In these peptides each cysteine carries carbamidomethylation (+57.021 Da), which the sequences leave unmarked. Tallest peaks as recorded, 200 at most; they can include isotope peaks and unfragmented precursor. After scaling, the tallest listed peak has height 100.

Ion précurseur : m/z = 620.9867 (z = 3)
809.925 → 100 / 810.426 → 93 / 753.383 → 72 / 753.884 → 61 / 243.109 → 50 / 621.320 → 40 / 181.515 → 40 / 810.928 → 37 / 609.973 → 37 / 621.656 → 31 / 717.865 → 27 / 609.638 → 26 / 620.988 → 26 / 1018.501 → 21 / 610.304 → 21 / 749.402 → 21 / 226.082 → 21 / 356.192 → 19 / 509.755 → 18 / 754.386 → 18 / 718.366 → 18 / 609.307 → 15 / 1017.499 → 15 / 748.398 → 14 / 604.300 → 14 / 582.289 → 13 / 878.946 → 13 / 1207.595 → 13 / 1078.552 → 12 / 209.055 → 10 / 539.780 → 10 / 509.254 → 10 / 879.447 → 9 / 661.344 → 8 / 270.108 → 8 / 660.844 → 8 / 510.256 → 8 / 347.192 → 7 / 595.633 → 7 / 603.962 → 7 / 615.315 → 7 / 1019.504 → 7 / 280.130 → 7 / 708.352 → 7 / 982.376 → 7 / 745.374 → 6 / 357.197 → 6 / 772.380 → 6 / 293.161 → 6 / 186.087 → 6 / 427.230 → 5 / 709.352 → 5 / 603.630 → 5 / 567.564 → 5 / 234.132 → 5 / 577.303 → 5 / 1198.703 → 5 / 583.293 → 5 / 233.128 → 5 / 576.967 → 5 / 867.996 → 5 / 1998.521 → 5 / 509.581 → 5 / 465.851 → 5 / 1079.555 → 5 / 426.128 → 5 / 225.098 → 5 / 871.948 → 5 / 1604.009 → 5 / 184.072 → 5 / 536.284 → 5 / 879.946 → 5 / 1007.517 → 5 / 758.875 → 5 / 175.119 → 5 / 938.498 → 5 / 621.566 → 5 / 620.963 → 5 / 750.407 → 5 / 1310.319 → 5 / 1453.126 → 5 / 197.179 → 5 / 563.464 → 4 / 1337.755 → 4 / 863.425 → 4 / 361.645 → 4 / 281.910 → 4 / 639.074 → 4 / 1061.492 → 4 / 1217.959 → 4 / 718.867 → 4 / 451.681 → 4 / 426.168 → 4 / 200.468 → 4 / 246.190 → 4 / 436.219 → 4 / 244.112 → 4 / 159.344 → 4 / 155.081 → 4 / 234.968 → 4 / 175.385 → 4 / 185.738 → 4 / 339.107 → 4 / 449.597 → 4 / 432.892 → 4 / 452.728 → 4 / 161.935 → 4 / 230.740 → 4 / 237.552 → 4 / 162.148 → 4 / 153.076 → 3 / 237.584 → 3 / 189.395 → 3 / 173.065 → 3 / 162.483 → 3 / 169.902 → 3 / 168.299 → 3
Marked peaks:
* 347.192 = y3
* 1007.517 = y8
* 1078.552 = y9
* 539.780 = y9++
* 1207.595 = y10
* 604.300 = y10++
* 660.844 = y11++
* 717.865 = y12++
* 753.383 = y13++
* 809.925 = y14++
* 243.109 = b2
* 356.192 = b3
* 427.230 = b4
* 708.352 = b12++
* 225.098 = b2-H2O
* 226.082 = b2-NH3
* 615.315 = p-NH3+++
* 620.988 = p+++
* 186.087 = AN internal
* 244.112 = b2 isotope
* 357.197 = b3 isotope
* 621.320 = p+++ isotope
* 621.656 = p+++ 2nd isotope
* 661.344 = y11++ isotope
* 718.366 = y12++ isotope
* 718.867 = y12++ 2nd isotope
* 753.884 = y13++ isotope
* 754.386 = y13++ 2nd isotope
* 810.426 = y14++ isotope
* 810.928 = y14++ 2nd isotope
* 1079.555 = y9 isotope
Sequence: NQLANLEAFEREVAEK
Estimated probability: 0.99
PTMs: none; Chemical formula: C80H129N23O28; Calculated mass: 1859.9377 Da; Mass error: +0.3 ppm; Intensity explained: 55%; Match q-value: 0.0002; Taxon: Chlamydomonas reinhardtii; Observed mass: 1859.938 Da; Stretches of unproven order: N1-Q2, F9-E12, A14-K16
Apparently also in the isolation window: EQGGPLPYPGDPVDVYR, charge 3, m/z 620.30; its peaks: y1 175.119, b6 582.289, y6 748.398, y7 863.425, y9 1017.499

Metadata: Sample organism: Chlamydomonas reinhardtii. Sample conditions: strain: CC-4422 (dhc1b-3, mt+); genotype: dhc1b-3 temperature-sensitive dynein-2 heavy chain mutant; material: cilia; treatment: 34 °C for 10 hours, in situ DSSO cross-linking; medium: Tris-acetate-phosphate (TAP); extract: DSSO cross-linked peptides, size exclusion chromatography fraction; fraction: SEC C4. The proteins had been digested by trypsin. For these measurements the instrument was Orbitrap Eclipse.